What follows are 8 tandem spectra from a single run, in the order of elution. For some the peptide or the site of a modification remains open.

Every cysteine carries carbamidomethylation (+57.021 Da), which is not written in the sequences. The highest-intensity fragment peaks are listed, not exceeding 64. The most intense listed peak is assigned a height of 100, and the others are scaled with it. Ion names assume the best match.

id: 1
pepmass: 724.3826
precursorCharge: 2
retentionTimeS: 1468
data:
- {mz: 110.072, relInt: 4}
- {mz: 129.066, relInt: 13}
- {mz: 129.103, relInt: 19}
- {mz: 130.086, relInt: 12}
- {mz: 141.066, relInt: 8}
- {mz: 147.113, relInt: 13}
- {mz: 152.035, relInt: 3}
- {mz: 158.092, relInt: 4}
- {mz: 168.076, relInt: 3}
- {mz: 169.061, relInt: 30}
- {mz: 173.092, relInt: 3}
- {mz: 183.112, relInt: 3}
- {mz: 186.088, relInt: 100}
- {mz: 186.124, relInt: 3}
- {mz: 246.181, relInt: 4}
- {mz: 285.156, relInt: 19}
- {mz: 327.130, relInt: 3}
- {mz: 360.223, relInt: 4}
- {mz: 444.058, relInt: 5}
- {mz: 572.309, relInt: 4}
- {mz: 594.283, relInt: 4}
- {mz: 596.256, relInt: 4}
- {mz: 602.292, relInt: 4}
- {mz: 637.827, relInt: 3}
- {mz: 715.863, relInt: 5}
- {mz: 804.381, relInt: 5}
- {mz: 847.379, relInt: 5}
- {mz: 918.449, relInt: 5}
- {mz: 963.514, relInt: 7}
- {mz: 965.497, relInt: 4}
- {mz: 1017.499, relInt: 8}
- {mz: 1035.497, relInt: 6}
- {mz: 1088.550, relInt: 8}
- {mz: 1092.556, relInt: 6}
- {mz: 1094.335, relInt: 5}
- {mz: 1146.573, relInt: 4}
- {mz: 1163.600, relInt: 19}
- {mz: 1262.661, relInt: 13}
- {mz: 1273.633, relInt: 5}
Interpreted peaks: y1 (147.11), y2 (246.18), y3 (360.22), y5 (594.28), y8 (963.51), y9 (1092.56), y10 (1163.60), y11 (1262.66), b2 (186.09), b3 (285.16), b10 (1088.55), y1-H2O (129.10), y1-NH3 (130.09), y10-NH3 (1146.57), b2-H2O (168.08), b2-NH3 (169.06), a2 (158.09), p-NH3²⁺ (715.86)
Shortlist:
1. GQVAELQKPDNVK with a sodium ion in place of a proton (+21.982 Da); the site is not settled [0.90]

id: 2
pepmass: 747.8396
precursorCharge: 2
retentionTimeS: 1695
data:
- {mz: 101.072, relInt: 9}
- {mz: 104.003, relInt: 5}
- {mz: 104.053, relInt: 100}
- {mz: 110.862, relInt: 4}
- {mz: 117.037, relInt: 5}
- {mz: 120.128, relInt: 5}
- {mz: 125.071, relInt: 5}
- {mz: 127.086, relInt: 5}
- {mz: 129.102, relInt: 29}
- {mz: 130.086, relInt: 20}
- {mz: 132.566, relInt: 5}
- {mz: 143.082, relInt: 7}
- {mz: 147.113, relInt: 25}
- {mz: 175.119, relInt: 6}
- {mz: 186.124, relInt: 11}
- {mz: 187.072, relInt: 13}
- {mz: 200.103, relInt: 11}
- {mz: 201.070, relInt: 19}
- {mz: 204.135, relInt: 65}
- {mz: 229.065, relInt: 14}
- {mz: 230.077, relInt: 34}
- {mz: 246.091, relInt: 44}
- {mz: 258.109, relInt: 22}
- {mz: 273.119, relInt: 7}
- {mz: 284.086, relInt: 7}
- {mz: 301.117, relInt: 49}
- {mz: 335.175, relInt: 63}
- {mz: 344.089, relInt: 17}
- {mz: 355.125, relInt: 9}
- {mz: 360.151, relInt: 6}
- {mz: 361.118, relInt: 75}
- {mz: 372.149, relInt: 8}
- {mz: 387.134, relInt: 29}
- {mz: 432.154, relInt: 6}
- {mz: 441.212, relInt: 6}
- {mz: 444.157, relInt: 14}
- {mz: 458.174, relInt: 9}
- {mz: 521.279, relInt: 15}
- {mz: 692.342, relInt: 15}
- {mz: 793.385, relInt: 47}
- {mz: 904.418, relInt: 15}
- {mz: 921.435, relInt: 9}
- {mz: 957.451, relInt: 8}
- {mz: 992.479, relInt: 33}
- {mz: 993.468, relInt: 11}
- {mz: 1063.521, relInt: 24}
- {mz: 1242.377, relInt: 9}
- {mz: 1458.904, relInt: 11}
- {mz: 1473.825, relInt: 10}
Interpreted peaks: y1 (147.11), y2 (204.14), y3 (335.18), y5 (521.28), y7 (692.34), y8 (793.39), y9 (921.44), y10 (992.48), y11 (1063.52), b2 (246.09), b3 (361.12), b4 (432.15), y1-H2O (129.10), y1-NH3 (130.09), y2-H2O (186.12), y9-NH3 (904.42), b2-NH3 (229.07), b3-NH3 (344.09), AA internal (143.08), DA internal (187.07), AQ internal (200.10), ND internal (230.08), DAA internal (258.11), TGN internal (273.12), NDA internal (301.12), TGNS internal (360.15), NDAA internal (372.15), immonium Q (101.07), immonium M (104.05)
Shortlist:
1. MNDAAAQTGNSVMGK [0.99]

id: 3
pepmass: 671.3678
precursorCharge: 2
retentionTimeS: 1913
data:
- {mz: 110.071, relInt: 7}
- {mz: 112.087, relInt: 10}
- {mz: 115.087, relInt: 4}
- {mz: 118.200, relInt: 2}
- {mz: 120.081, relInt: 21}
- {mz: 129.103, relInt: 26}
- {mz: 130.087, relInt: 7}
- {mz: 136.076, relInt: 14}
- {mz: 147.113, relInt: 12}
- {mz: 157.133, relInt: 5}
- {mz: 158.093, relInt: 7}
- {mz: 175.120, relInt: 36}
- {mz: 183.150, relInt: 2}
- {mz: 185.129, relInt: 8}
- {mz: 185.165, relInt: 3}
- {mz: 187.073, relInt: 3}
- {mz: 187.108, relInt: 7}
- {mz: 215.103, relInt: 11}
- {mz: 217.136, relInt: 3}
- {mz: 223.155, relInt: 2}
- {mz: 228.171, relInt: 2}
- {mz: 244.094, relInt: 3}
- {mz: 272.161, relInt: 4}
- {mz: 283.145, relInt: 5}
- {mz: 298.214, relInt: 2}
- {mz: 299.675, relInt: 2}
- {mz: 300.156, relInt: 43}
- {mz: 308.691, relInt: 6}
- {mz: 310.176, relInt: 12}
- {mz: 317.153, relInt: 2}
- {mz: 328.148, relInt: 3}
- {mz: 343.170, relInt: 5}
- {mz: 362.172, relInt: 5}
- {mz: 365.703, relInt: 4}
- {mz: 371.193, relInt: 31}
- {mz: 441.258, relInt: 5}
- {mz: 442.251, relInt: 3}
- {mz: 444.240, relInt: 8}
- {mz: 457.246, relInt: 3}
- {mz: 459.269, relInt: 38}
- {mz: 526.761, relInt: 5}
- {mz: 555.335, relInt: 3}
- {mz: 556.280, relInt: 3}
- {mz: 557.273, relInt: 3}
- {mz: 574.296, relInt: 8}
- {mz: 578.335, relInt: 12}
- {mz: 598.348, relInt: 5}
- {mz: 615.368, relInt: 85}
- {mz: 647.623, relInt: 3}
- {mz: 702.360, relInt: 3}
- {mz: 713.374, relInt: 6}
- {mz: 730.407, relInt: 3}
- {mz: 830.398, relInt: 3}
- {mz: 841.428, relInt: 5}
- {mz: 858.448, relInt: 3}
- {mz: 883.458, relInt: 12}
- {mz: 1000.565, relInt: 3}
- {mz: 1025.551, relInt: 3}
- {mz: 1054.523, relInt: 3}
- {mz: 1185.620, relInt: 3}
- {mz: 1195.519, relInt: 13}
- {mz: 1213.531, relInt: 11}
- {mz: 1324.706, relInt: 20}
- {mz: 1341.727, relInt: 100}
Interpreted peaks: y1 (175.12), y6 (615.37), y7 (730.41), y7²⁺ (365.70), y8 (858.45), y11²⁺ (578.34), b2 (187.07), b3 (300.16), b4 (371.19), y1-NH3 (158.09), y6-NH3 (598.35), y6-NH3²⁺ (299.68), y7-NH3 (713.37), y8-NH3 (841.43), y10-NH3 (1025.55), a3 (272.16), p (1341.73), IAI internal (298.21), immonium R-NH3 (112.09)
Shortlist:
1. ADIAIQN(+0.98)GGGLRR [0.99]

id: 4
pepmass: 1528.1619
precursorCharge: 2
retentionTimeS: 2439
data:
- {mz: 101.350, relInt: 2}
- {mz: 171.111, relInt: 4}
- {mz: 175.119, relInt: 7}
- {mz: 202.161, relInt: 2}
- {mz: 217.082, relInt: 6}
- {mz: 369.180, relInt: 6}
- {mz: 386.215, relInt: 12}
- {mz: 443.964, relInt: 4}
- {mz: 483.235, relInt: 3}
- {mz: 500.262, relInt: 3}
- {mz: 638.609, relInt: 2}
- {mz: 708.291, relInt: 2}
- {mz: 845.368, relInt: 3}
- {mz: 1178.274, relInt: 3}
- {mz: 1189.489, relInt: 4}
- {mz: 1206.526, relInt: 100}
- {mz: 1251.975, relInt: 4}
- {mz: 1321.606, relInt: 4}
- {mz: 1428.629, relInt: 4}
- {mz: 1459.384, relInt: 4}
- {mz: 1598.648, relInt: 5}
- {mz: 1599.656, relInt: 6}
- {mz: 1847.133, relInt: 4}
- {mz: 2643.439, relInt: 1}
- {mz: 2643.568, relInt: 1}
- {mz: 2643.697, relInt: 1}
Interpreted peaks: y1 (175.12), y3 (386.22), y7 (845.37), y10 (1206.53), y14 (1598.65), b2 (171.11), b5 (500.26), y4-NH3 (483.24), y10-NH3 (1189.49), b4-H2O (369.18), SE internal (217.08), y14+i (1599.66)
Shortlist:
1. GISELTSENSETAHGGYDPTYCNANPNR with an M+1 precursor [0.60]
2. GISELTSEN(+0.98)SETAHGGYDPTYCNANPNR [0.25]

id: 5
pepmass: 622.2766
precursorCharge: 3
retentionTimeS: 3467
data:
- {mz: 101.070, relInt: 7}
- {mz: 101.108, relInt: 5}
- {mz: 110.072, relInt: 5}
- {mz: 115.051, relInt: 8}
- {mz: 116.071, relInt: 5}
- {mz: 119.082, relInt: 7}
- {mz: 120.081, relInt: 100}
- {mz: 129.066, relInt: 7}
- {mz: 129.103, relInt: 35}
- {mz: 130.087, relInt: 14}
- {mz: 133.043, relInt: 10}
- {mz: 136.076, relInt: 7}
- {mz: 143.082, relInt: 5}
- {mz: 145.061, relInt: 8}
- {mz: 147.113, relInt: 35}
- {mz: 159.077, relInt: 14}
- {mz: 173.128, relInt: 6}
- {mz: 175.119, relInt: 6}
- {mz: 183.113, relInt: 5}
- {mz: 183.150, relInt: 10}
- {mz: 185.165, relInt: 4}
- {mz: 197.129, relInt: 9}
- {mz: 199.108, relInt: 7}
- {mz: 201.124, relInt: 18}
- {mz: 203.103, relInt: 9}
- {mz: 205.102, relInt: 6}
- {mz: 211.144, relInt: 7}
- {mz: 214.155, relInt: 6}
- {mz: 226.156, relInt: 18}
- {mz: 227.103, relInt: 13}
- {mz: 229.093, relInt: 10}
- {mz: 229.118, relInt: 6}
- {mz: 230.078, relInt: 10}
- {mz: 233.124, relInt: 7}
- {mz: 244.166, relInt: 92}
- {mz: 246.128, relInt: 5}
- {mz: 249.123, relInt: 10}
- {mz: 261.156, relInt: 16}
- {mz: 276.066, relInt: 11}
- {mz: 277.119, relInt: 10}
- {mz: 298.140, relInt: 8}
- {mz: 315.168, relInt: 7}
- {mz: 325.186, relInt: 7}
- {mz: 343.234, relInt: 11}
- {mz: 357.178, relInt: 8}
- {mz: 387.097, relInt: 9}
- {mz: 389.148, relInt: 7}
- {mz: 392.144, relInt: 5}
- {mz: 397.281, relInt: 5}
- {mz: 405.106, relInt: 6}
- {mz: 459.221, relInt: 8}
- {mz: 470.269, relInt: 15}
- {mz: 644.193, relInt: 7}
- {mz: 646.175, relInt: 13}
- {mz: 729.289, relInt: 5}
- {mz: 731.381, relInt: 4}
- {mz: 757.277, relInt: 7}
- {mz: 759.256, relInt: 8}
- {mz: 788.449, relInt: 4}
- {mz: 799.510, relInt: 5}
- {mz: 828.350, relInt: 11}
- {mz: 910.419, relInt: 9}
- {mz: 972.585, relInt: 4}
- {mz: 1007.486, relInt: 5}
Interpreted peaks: y1 (147.11), y2 (244.17), y3 (343.23), y6 (731.38), y8 (1007.49), b2 (145.06), b6 (646.18), b7 (759.26), y1-H2O (129.10), y1-NH3 (130.09), y2-H2O (226.16), EDC-H2O internal (387.10), DCI internal (389.15), FED internal (392.14), EDC internal (405.11), immonium K (101.11), immonium F (120.08), immonium C(cam) (133.04)
Shortlist:
1. GSSTCELVFEDCIVPK, carrying an aluminium ion in place of three protons (+23.958 Da) at an undetermined site [0.90]

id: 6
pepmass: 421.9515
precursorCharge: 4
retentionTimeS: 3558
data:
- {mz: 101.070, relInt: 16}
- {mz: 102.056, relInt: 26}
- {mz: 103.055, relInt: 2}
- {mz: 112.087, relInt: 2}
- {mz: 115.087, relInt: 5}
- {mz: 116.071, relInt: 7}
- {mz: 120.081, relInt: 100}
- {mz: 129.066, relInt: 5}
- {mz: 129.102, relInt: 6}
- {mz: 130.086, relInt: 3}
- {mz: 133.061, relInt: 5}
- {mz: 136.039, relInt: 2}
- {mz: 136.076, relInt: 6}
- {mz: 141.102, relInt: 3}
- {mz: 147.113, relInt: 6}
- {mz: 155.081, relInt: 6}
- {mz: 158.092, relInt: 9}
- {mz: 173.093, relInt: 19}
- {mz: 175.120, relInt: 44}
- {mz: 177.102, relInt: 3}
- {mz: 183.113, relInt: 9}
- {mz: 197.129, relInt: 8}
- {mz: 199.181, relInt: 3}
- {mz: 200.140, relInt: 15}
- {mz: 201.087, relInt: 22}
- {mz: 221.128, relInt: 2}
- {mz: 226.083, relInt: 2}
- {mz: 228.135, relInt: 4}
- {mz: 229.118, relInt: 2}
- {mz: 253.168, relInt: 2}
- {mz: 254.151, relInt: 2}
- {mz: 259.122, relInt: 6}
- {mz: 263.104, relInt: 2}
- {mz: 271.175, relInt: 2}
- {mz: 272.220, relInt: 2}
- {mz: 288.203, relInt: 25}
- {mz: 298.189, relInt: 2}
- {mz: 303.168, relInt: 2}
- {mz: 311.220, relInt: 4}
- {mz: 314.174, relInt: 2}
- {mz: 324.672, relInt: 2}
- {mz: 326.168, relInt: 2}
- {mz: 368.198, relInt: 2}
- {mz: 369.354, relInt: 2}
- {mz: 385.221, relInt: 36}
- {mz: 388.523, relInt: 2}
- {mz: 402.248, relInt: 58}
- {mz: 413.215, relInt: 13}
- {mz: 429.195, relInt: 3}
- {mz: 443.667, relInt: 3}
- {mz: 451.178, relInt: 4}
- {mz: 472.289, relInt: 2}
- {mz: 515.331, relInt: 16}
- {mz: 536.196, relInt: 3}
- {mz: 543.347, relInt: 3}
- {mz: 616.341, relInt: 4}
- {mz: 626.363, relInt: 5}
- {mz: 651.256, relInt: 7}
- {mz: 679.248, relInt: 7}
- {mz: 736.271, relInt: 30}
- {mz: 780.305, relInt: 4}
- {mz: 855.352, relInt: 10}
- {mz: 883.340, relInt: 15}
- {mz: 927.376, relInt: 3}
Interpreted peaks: y1 (175.12), y2 (288.20), y3 (402.25), y4 (515.33), b2 (201.09), b3 (314.17), b4 (429.20), b6 (679.25), b7 (780.31), b8 (927.38), y1-NH3 (158.09), y2-NH3 (271.18), y3-NH3 (385.22), y5-NH3 (626.36), a2 (173.09), a6 (651.26), LN-CO internal (200.14), LN internal (228.14), ID internal (229.12), FD internal (263.10), immonium Q (101.07), immonium E (102.06), immonium R-NH3 (112.09), immonium F (120.08)
Shortlist:
1. AEIDPETFDQLNIR and an aluminium ion in place of three protons (+23.958 Da), position not fixed by the fragments [0.90]

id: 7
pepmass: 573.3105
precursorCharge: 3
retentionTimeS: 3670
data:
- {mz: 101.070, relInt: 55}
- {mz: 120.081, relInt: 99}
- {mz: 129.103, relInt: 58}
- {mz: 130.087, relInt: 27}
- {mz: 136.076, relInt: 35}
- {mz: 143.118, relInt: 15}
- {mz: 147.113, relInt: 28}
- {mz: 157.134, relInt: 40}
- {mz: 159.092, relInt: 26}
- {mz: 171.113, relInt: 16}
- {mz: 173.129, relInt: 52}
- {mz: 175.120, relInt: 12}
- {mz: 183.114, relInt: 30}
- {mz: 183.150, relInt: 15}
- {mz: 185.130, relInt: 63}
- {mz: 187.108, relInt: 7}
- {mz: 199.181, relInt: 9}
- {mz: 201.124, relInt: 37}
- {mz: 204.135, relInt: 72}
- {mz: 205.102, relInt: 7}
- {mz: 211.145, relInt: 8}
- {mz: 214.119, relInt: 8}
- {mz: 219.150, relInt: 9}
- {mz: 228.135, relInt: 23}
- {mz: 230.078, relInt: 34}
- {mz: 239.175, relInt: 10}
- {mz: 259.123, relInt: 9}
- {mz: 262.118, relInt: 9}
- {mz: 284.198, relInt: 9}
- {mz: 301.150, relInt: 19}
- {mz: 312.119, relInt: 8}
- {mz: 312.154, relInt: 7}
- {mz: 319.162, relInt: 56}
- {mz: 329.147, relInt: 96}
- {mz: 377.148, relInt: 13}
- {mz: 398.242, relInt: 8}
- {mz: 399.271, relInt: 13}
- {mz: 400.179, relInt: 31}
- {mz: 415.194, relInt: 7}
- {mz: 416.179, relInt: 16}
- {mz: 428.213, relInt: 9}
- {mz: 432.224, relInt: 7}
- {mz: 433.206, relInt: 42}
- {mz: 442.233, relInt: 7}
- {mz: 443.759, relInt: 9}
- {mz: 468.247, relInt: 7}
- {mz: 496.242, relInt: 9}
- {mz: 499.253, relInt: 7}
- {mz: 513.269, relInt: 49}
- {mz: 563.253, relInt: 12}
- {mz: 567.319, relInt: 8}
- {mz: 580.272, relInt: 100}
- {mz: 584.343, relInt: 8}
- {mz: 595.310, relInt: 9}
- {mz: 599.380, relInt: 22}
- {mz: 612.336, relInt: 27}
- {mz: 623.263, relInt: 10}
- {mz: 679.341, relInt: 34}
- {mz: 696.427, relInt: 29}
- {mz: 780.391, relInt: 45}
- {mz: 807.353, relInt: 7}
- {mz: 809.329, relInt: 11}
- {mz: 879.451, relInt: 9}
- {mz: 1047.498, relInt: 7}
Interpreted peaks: y1 (147.11), y2 (204.14), y3 (319.16), y4 (433.21), y5 (580.27), y6 (679.34), y7 (780.39), y8 (879.45), b2 (185.13), b3 (284.20), b4 (398.24), b5 (513.27), b6 (612.34), y1-H2O (129.10), y1-NH3 (130.09), y2-NH3 (187.11), y3-H2O (301.15), y4-H2O (415.19), y4-NH3 (416.18), y5-NH3 (563.25), b5-NH3 (496.24), b6-NH3 (595.31), a2 (157.13), a6 (584.34), AV-CO internal (143.12), AV internal (171.11), VT-CO internal (173.13), VT-H2O internal (183.11), VT internal (201.12), VN internal (214.12), VQ internal (228.14), ND internal (230.08), FN internal (262.12), VND internal (329.15), FNN(+0.98) internal (377.15), VNDV internal (428.21), DVVQ internal (442.23), immonium Q (101.07), immonium F (120.08)
Shortlist:
1. LAVNDVVQVTVFNN(+0.98)GK [0.99]

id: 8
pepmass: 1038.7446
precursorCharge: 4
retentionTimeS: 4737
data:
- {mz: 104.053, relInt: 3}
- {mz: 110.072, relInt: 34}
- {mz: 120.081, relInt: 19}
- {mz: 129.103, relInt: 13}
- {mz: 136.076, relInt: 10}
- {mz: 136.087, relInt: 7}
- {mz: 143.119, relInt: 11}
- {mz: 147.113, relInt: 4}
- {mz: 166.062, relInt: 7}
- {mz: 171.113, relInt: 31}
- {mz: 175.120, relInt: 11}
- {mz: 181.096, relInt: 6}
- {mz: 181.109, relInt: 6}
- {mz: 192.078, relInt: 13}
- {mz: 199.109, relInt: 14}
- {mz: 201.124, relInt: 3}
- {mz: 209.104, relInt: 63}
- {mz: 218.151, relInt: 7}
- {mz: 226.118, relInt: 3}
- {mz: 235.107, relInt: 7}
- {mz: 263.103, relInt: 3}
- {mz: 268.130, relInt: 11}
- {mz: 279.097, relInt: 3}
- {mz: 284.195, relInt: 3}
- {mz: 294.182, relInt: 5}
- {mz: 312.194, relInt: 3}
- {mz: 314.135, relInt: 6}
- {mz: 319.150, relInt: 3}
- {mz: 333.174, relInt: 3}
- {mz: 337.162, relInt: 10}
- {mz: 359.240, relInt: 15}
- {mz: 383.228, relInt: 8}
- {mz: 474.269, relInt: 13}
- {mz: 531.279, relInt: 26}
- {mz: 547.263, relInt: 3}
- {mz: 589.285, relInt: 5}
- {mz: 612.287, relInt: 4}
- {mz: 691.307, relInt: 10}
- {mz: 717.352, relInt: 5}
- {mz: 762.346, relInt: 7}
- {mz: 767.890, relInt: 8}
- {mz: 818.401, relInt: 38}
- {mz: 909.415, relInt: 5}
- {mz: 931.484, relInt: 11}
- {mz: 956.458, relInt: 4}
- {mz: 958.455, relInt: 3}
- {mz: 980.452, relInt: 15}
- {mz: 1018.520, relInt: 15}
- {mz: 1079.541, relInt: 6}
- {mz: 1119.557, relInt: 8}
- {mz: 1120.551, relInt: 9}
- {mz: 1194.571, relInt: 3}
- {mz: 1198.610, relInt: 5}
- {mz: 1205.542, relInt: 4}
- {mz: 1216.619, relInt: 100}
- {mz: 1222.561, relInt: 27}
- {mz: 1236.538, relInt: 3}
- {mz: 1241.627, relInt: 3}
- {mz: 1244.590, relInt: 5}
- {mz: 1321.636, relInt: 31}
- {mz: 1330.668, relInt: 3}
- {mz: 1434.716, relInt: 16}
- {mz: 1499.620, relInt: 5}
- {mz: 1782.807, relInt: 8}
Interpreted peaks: y1 (147.11), y2 (218.15), y3 (333.17), y5 (531.28), y6 (691.31), y7 (762.35), y8 (909.42), y9 (980.45), b2 (209.10), b3 (337.16), b9 (956.46), b10²⁺ (547.26), b11 (1222.56), b12 (1321.64), b13 (1434.72), y1-H2O (129.10), y2-NH3 (201.12), b3-H2O (319.15), b11-NH3 (1205.54), a2 (181.11), a11 (1194.57), AV-CO internal (143.12), AV internal (171.11), PT-H2O internal (181.10), PT internal (199.11), YA internal (235.11), DY internal (279.10), PTI-H2O internal (294.18), PTI internal (312.19), PTD internal (314.14), PTIA internal (383.23), immonium M (104.05), immonium H (110.07), immonium F (120.08), immonium Y (136.08)
Shortlist:
1. AHQTGFINSHEVIVMPTIAMGEDDKDYAVAFACPTDAK with an M+2 precursor [0.90]

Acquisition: The sample: material: cell pellet. Proteins were digested with trypsin. Acquisition instrument: Q Exactive.